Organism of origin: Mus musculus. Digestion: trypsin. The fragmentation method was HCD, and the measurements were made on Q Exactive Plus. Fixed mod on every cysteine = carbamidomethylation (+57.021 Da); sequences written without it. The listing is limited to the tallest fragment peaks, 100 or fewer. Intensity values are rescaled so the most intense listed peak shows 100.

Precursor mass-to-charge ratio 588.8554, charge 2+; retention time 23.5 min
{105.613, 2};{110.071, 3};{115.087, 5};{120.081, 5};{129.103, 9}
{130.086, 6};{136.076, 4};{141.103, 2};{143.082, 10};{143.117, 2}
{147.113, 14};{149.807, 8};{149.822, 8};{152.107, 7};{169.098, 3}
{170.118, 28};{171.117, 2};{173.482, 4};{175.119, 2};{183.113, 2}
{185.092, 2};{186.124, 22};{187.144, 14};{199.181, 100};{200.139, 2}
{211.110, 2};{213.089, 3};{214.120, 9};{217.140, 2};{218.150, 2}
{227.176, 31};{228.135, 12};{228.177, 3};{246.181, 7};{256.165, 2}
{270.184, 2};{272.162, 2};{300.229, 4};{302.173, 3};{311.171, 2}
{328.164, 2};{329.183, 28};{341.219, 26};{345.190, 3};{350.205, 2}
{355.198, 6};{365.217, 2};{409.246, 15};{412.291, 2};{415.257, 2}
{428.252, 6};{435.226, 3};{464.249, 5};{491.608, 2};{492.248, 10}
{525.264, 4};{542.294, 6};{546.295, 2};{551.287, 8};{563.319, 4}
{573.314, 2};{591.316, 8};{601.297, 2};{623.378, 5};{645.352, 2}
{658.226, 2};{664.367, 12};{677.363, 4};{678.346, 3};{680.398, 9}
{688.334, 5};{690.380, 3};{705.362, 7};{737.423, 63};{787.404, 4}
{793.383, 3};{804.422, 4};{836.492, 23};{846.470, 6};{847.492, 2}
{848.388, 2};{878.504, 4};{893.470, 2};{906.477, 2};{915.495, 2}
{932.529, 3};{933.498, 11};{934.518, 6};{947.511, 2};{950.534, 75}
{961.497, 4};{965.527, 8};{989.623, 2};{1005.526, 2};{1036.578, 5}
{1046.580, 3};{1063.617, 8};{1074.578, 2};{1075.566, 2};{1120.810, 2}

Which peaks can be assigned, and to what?
a2 at 199.18; y8 at 950.53; y6 at 737.42; b2 at 227.18; internal GGK[+86.0368] at 329.18; b3 at 341.22; y7 at 836.49; internal NV-CO at 186.12; y3 at 409.25; y1 at 147.11; internal IN at 228.14; internal GGK[+86.0368]Y at 492.25; y1-H2O at 129.10; y5 at 680.40; internal NV at 214.12; y9 at 1063.62; y2 at 246.18; internal VGGK[+86.0368] at 428.25; y1-NH3 at 130.09; y4 at 623.38; imm(Y) at 136.08; internal GK[+86.0368]Y at 435.23; b2 iso1 at 228.18; internal NVGG at 328.16; internal GK[+86.0368] at 272.16; internal IN-CO at 200.14

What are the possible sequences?
IINVGGK[+86.0368]YVK
Reliability: 0.90
Also possible: none

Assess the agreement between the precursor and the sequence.
The calculated value is m/z 588.8530, and the resulting error is +4.1 ppm.

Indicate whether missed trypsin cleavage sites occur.
There are none.